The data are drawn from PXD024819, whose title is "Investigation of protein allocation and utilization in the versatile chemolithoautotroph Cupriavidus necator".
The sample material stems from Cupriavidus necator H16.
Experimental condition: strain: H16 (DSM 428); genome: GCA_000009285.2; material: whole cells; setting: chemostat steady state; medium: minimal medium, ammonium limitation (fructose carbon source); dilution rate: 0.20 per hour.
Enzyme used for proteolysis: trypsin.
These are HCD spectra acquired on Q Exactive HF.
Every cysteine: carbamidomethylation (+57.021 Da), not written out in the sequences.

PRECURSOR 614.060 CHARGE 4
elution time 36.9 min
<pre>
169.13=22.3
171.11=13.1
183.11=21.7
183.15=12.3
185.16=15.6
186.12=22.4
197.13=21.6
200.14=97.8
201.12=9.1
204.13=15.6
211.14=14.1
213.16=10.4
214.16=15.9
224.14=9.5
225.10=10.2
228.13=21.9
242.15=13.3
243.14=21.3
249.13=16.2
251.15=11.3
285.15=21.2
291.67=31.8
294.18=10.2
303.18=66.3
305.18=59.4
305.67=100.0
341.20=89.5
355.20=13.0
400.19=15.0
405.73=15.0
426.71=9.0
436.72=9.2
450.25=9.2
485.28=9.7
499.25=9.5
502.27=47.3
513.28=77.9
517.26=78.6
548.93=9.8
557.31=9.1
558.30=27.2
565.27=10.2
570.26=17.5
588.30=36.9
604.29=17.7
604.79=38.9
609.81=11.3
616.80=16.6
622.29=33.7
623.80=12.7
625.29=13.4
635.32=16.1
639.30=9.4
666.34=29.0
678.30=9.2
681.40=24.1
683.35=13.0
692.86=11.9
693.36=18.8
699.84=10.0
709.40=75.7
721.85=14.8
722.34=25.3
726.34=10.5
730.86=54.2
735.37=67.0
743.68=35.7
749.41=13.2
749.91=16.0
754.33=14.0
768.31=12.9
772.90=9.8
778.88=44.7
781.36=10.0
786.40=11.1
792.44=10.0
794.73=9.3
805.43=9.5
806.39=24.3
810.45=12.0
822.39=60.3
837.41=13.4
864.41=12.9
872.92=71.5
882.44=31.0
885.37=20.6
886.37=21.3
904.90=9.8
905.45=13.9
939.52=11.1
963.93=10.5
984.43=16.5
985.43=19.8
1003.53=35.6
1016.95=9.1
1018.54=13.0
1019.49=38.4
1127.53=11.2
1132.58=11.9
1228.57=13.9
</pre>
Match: AGDRLPVTSSAEHLHFFAPDTGK 99%
Mods: none | Theoretical neutral mass: 2452.2135 Da | Matched intensity: 41% | Cleavages seen: 17 of 22 | Taxon: Cupriavidus necator
Annotated peaks:
m/z 186.12: y2-H2O
m/z 204.13: y2
m/z 305.18: y3
m/z 305.67: b6++
m/z 355.20: b7++
m/z 400.19: b4
m/z 405.73: b8++
m/z 485.28: a5
m/z 499.25: y5-H2O
m/z 513.28: b5
m/z 517.26: y5
m/z 588.30: y6
m/z 609.81: parent-NH3++++
m/z 635.32: y11++
m/z 681.40: a7
m/z 699.84: y12++
m/z 709.40: b7
m/z 735.37: y7
m/z 778.88: y14++
m/z 786.40: b15++
m/z 792.44: b8-H2O
m/z 794.73: y22+++
m/z 810.45: b8
m/z 822.39: y15++
m/z 864.41: y16-NH3++
m/z 872.92: y16++
m/z 882.44: y8
m/z 1019.49: y9
m/z 1132.58: y10